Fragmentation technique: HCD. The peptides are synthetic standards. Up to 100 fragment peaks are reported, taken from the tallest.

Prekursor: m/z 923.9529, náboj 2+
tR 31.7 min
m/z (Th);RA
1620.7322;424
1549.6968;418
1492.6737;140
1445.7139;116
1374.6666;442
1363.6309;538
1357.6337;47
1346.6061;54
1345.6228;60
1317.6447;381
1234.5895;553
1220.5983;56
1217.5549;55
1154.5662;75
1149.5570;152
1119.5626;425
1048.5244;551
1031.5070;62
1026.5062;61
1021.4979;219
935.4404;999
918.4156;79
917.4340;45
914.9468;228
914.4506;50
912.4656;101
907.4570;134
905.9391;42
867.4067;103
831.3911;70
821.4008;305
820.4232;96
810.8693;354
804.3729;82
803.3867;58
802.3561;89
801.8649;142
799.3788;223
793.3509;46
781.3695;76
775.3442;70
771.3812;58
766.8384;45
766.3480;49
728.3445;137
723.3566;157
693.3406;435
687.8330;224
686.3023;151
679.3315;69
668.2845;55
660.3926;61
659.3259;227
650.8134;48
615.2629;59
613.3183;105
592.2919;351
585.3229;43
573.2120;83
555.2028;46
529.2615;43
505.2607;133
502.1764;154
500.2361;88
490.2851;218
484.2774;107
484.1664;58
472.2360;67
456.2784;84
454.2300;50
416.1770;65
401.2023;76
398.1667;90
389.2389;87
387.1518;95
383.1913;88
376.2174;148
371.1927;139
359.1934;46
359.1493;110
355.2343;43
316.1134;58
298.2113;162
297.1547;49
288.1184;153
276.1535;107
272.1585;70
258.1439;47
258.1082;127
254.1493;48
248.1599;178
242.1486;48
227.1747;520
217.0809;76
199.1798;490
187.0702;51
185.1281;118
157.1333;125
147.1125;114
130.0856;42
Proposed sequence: LLAGEEDALNQTSEQTK
Confidence: 0.99
Other possibilities: -
Mods: none | Neutral mass: 1845.891 Da
Fragment ions:
130.0856 → y1-NH3
147.1125 → y1
187.0702 → internal GE
199.1798 → a2
217.0809 → internal SE
227.1747 → b2
242.1486 → internal LAG
248.1599 → y2
258.1082 → internal EQ
298.2113 → b3
316.1134 → internal GEE
355.2343 → b4
359.1934 → y3-NH3
371.1927 → internal LAGE
376.2174 → y3
387.1518 → internal AGEE
456.2784 → a5
484.2774 → b5
505.2607 → y4
585.3229 → a6
592.2919 → y5
613.3183 → b6
693.3406 → y6
728.3445 → b7
766.3480 → y14-H2O++
766.8384 → y14-NH3++
771.3812 → a8
775.3442 → y14++
781.3695 → b8-H2O
799.3788 → b8
801.8649 → y15-H2O++
802.3561 → y15-NH3++
803.3867 → y7-H2O
804.3729 → y7-NH3
810.8693 → y15++
821.4008 → y7
867.4067 → y16++
912.4656 → b9
914.9468 → p-H2O++
917.4340 → y8-H2O
918.4156 → y8-NH3
935.4404 → y8
1026.5062 → b10
1031.5070 → y9-NH3
1048.5244 → y9
1119.5626 → y10
1154.5662 → b11
1217.5549 → y11-NH3
1234.5895 → y11
1345.6228 → y12-H2O
1346.6061 → y12-NH3
1363.6309 → y12
1492.6737 → y13
1549.6968 → y14
1620.7322 → y15
Likely co-fragmented peptide: AISEAGPAQNSC(+57.02)GITLEK, 2+, precursor 923.45. Ions: b2 185.1281, b3 272.1585, y2 276.1535, y3 389.2389, b4 401.2023, b5 472.2360, y4 490.2851, b6 529.2615, y6 660.3926, y7 820.4232, y8 907.4570, y9 1021.4979, y10 1149.5570, y11 1220.5983, y12 1317.6447, y13 1374.6666